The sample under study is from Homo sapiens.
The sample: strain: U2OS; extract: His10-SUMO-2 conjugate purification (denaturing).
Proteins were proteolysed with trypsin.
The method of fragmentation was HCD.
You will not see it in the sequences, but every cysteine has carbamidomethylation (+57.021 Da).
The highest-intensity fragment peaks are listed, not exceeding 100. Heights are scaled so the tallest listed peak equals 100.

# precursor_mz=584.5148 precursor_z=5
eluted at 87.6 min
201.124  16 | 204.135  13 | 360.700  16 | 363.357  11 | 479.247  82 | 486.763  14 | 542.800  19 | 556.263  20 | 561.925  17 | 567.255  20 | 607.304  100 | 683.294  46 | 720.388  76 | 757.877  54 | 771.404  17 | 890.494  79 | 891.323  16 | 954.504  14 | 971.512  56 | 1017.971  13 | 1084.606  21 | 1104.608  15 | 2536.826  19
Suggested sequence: SLSGKPSGSLGIVSNNSVETIGLLQSTSGK as its M+1 isotope
Certainty: 65%
Alternatives: SLSGKPSGSLGIVSN[Deamidated]NSVETIGLLQSTSGK 15%; SLSGKPSGSLGIVSNN[Deamidated]SVETIGLLQSTSGK 15%
Species: Homo sapiens | Measured neutral mass: 2917.538 Da (M+1 peak)
Marked peaks (top candidate):
201.124 → b2
204.135 → y2
360.700 → y7++
479.247 → y5
542.800 → b12++
607.304 → y6
720.388 → y7
890.494 → y9
954.504 → b11-NH3
971.512 → b11
1084.606 → b12
1104.608 → y11